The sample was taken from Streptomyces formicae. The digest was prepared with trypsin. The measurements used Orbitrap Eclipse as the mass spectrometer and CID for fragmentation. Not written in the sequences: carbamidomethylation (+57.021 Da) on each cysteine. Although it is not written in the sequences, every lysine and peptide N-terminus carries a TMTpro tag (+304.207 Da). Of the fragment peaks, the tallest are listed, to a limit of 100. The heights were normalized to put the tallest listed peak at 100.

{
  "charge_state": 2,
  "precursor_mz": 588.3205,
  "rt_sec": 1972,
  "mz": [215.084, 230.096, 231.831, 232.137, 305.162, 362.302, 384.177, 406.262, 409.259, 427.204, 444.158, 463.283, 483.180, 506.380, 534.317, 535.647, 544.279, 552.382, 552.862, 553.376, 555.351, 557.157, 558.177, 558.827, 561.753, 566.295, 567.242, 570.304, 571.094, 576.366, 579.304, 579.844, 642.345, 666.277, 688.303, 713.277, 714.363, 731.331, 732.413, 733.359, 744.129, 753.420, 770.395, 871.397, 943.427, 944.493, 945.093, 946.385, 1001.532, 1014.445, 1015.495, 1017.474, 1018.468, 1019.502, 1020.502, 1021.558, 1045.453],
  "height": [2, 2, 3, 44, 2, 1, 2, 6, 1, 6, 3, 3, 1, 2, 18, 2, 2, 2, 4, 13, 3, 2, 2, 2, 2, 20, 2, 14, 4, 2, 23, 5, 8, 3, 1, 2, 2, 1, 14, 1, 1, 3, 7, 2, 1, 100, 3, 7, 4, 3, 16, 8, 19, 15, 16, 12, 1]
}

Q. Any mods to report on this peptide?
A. No, nothing to report.

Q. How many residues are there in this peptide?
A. 9 residues.

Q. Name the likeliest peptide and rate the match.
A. TGAPTPDGR
Probability correct: 0.99

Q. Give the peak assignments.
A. y2 at 232.14 | b1 at 406.26 | y4-NH3 at 427.20 | b2 at 463.28 | b3 at 534.32 | parent-H2O++ at 579.30 | y6 at 642.35 | b5 at 732.41 | y8 at 770.40 | b7 at 944.49 | b8 at 1001.53

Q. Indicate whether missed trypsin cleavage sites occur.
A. No missed sites.